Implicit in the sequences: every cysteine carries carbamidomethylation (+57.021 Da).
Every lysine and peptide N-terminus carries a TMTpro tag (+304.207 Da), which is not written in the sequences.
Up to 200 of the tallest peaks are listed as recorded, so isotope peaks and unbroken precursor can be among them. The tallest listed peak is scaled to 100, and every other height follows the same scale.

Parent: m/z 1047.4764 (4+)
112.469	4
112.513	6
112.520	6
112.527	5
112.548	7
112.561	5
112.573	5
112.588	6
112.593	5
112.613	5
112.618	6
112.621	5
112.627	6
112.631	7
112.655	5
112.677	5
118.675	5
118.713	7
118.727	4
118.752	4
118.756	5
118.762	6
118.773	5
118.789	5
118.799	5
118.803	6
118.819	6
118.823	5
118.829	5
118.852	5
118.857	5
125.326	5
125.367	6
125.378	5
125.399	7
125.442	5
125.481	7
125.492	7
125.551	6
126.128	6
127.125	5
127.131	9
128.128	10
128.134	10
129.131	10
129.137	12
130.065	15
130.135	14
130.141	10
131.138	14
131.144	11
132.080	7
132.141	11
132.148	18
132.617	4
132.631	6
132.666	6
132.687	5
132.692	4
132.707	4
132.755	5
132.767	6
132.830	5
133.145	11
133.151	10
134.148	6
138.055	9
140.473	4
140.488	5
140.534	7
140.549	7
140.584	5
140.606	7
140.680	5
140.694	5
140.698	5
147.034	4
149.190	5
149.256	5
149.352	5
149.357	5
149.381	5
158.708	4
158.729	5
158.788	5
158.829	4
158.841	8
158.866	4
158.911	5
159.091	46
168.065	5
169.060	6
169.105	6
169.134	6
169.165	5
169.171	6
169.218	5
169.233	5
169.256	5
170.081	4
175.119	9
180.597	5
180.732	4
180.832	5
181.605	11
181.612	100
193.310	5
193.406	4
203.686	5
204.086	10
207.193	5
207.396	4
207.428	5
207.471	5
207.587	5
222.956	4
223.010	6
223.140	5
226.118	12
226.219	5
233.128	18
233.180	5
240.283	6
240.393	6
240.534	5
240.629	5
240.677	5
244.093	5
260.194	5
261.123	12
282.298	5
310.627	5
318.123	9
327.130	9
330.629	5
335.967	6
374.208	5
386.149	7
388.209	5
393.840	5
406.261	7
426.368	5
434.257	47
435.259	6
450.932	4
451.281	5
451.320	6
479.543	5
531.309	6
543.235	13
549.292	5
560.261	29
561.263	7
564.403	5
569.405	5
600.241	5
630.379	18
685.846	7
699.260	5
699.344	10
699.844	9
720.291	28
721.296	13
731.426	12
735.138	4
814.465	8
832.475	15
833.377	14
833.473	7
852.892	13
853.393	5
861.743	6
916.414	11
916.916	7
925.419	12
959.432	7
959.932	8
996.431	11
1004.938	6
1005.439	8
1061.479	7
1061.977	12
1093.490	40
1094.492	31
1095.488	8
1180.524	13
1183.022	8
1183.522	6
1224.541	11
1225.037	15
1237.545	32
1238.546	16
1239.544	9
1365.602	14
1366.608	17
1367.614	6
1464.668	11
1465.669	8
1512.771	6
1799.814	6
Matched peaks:
175.12: y1 +R
560.26: y4 +PQC
720.29: y5 +C
833.38: y6 +L
996.43: y7 +Y
1093.49: y8 +P
1180.52: y9 +S
1237.55: y10 +G
1365.60: y11 +Q
1464.67: y12 +V
434.26: b1 +E
531.31: b2 +P
630.38: b3 +V
731.43: b4 +T
832.48: b5 +T
699.34: b10²⁺
852.89: b12²⁺ +FC
1004.94: b15²⁺ +GSC
1061.48: b16²⁺ +L
1183.02: b18²⁺ +NE
318.12: y2-NH3
543.24: y4-NH3
814.47: b5-H2O
916.41: b14-NH3²⁺
1224.54: b19-H2O²⁺
406.26: a1
226.12: PQ internal
233.13: PY-CO internal
244.09: NE internal
261.12: PY internal
374.21: PYL internal
386.15: CPQ internal
159.09: immonium W
126.13: reporter ion
127.13: reporter ion
127.13: reporter ion
128.13: reporter ion
128.13: reporter ion
129.13: reporter ion
129.14: reporter ion
130.14: reporter ion
130.14: reporter ion
131.14: reporter ion
131.14: reporter ion
132.14: reporter ion
132.15: reporter ion
133.15: reporter ion
133.15: reporter ion
134.15: reporter ion
435.26: b1 iso1
561.26: y4 iso1
699.84: b10²⁺ iso1
721.30: y5 iso1
833.47: b5 iso1
853.39: b12²⁺ iso1
916.92: b14-NH3²⁺ iso1
1005.44: b15²⁺ iso1
1061.98: b16²⁺ iso1
1094.49: y8 iso1
1095.49: y8 iso2
1183.52: b18²⁺ iso1
1225.04: b19-H2O²⁺ iso1
1238.55: y10 iso1
1239.54: y10 iso2
1366.61: y11 iso1
1367.61: y11 iso2
1465.67: y12 iso1
Leading candidate: EPVTTPCGHNFCGSCLNETWAVQGSPYLCPQCR
Conf.: 99%
Alternative assignments: n/a
Modified residues: only the fixed ones
Chemical formula: C171[13C]7H269N49[15N]2O56S5
Monoisotopic mass: 4185.8548 Da
Mass error: +5.2 ppm
Explained intensity: 51%
Bond coverage: 20 of 32
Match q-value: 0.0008
Protein: E3 ubiquitin/ISG15 ligase TRIM25 (TRIM25, Q14258)
Position in protein: 22-54

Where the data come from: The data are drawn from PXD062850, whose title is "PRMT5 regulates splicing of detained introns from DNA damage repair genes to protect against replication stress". Organism(s): Homo sapiens. Sample details: material: Merkel cell carcinoma cells. The proteins were cleaved with trypsin. Run on Orbitrap Eclipse, fragmented with HCD.